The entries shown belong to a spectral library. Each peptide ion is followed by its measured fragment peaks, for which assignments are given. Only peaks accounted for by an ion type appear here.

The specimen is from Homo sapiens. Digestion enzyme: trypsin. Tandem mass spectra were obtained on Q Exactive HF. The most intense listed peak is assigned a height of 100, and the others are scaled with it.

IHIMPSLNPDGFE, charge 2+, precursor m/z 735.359
148.061;36 (y1+)
223.156;13 (a2+)
251.151;83 (b2+)
270.107;52 (int PDG)
295.131;21 (y2+)
364.236;100 (b3+)
412.218;23 (int PSLN)
417.176;14 (int PDGF)
495.272;31 (b4+)
564.231;48 (y5+)
679.351;14 (b6+)
906.484;40 (b8+)
1157.568;13 (b11-H2O+)
1175.572;16 (b11+)
Assignment confidence: 99%

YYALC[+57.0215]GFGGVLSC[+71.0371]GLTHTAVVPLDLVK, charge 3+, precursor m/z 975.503
147.112;19 (y1+)
157.132;7 (int AL-CO)
183.149;7 (int PL-CO)
185.128;5 (int AL)
211.144;6 (int PL)
218.060;8 (int C[+57.0215]G)
235.108;10 (int YA)
246.179;15 (y2+)
274.120;6 (int LC[+57.0215])
299.138;84 (a2+)
326.171;41 (int PLD)
327.134;100 (b2+)
345.158;8 (int ALC[+57.0215])
348.192;7 (int YAL)
359.265;14 (y3+)
365.125;8 (int C[+57.0215]GF)
398.170;92 (b3+)
425.238;5 (int VPLD)
439.251;21 (int PLDL)
474.289;10 (y4+)
483.262;8 (a4+)
511.253;5 (b4+)
538.326;15 (int PLDLV)
684.435;87 (y6+)
783.502;20 (y7+)
818.959;5 (y15++)
882.560;6 (y8+)
919.027;6 (y17++)
953.604;13 (y9+)
1025.565;11 (y20++)
1054.669;14 (y10+)
1099.092;6 (y21++)
1127.598;8 (y22++)
1191.719;13 (y11+)
1207.620;8 (y23++)
1292.752;10 (y12+)
1462.866;6 (y14+)
1723.916;6 (y16+)
Assignment confidence: 90%

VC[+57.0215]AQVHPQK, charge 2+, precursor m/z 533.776
147.112;30 (y1+)
232.112;17 (a2+)
260.106;42 (b2+)
360.130;23 (int C[+57.0215]AQ)
372.221;100 (y3+)
459.194;17 (b4+)
484.244;11 (y8++)
509.274;20 (y4+)
608.346;11 (y5+)
736.422;23 (y6+)
807.439;78 (y7+)
967.484;32 (y8+)
Assignment confidence: 99%